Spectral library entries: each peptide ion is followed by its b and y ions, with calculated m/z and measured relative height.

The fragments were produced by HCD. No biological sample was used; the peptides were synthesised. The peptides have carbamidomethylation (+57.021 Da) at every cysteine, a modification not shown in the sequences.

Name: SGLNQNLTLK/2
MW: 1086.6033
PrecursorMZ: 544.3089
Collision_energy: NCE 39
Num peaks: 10
145.061 24 b2
147.113 100 y1
258.145 21 b3
260.197 51 y2
361.245 59 y3
372.188 12 b4
474.329 27 y4
588.372 46 y5
716.430 18 y6
830.473 74 y7

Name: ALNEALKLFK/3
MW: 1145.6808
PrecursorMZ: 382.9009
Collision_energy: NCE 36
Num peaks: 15
147.113 82 y1
185.128 32 b2
294.181 100 y2
299.171 2 b3
324.726 4 y5^2
360.244 8 y6^2
407.265 88 y3
424.766 2 y7^2
428.214 19 b4
481.787 2 y8^2
535.360 56 y4
648.444 39 y5
719.481 63 y6
848.524 20 y7
962.567 6 y8

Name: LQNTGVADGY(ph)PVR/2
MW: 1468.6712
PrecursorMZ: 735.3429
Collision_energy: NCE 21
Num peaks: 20
175.119 6 y1
242.150 61 b2
356.193 21 b3
371.240 29 y3
457.241 21 b4
514.262 6 b5
613.330 35 b6
614.772 32 y11^2
671.291 31 y5
678.801 18 y12^2
684.367 9 b7
786.318 37 y6
799.394 14 b8
857.355 100 y7
956.424 12 y8
1013.445 49 y9
1099.446 20 b10
1114.493 27 y10
1228.536 74 y11
1295.567 5 b12

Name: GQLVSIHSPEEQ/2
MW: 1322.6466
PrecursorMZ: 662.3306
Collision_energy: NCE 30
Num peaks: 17
147.076 37 y1
186.087 100 b2
276.119 5 y2
299.171 56 b3
398.240 6 b4
485.272 1 b5
502.214 18 y4
589.246 12 y5
726.305 14 y6
735.415 6 b7
822.447 8 b8
839.389 6 y7
926.421 38 y8
1025.490 28 y9
1048.542 9 b10
1138.574 20 y10
1177.585 13 b11

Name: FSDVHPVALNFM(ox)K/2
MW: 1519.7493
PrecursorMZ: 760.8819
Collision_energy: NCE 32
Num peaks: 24
147.113 17 y1
294.148 18 y2
350.135 58 b3
441.217 15 y3
449.203 14 b4
468.255 4 y8^2
536.784 17 y9^2
540.777 7 b10^2
555.260 12 y4
586.262 75 b5
668.344 8 y5
683.315 6 b6
687.348 3 y12^2
739.381 11 y6
782.383 12 b7
838.449 6 y7
853.420 14 b8
935.502 100 y8
966.504 18 b9
1072.561 12 y9
1080.547 32 b10
1171.629 3 y10
1227.616 21 b11
1374.651 3 b12